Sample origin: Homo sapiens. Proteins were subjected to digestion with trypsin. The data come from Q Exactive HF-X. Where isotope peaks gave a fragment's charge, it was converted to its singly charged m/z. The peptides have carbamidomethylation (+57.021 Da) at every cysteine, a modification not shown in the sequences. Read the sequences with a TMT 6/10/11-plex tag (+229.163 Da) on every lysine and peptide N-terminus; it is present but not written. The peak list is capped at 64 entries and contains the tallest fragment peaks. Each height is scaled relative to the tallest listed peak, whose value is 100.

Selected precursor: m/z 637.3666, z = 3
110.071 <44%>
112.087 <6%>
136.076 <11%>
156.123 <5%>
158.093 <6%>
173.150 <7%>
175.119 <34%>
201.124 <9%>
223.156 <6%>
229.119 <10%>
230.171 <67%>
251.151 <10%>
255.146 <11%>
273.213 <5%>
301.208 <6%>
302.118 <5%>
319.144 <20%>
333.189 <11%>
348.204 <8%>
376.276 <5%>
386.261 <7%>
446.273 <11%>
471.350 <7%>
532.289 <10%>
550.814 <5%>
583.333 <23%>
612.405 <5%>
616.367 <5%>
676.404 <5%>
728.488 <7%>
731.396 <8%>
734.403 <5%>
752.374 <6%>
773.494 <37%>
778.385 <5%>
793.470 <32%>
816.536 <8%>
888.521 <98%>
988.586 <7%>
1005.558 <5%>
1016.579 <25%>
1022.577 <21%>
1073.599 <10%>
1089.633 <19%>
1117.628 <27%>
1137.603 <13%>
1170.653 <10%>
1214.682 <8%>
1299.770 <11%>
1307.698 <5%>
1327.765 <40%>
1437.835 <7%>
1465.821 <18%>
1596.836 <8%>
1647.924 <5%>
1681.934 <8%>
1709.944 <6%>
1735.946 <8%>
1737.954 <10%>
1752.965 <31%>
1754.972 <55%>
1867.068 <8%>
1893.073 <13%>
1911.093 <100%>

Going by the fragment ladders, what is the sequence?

Since the precursor at m/z 637.3666 has charge 3+, its neutral mass is 1909.078 Da.

Start at 19.018 (water plus a proton) and follow the y series from the C-terminus:
y1 175.119: +156.101 = R
y3 333.189: +158.070 = maybe A + S, or G + T; order not shown
y4 446.273: +113.084 = L/I
y5 583.333: +137.060 = H
y7 793.470: +210.137 = maybe L/I + P; order not shown
y9 1022.577: +229.107 = maybe Q + T; order not shown
y10 1137.603: +115.026 = D
What remains between the final y ion and the whole peptide (MH+)? 772.48 = maybe K(+229.16) + W, after taking off the terminal +229.16; order not shown

Here is the b series, read from the N-terminus and starting from a proton (1.007):
b1 301.208: +300.201 = A with the terminal +229.16
b3 773.494: +472.286 = maybe D + K(+229.16); order not shown
b4 888.521: +115.027 = D
b5 1016.579: +128.058 = Q
b6 1117.628: +101.049 = T
b7 1214.682: +97.054 = P
b8 1327.765: +113.083 = L/I

What the steps support is A[472.286 Da]DQTPLHL[158.070 Da]R; they leave the rest open. Each L may be isoleucine.

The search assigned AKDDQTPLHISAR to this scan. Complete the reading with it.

K[TMT6plex]D weighs 472.285, for the gap of 472.286.
SA weighs 158.069, for the gap of 158.070.
Whole peptide: calculated 1909.079 Da, measured 1909.078.

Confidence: 0.99
Fragment assignments: Imm-H = 110.07 | Imm-R-NH3 = 112.09 | y1-NH3+ = 158.09 | y1+ = 175.12 | int IS = 201.12 | int LH-CO = 223.16 | whole tag = 230.17 | int LH = 251.15 | a1+ = 273.21 | b1+ = 301.21 | y3+ = 333.19 | int PLH = 348.20 | y4+ = 446.27 | y5+ = 583.33 | b3+ = 773.49 | y7+ = 793.47 | b4+ = 888.52 | a5+ = 988.59 | y9-NH3+ = 1005.56 | b5+ = 1016.58 | y9+ = 1022.58 | a6+ = 1089.63 | b6+ = 1117.63 | y10+ = 1137.60 | b7+ = 1214.68 | a8+ = 1299.77 | b8+ = 1327.77 | b11-NH3+ = 1647.92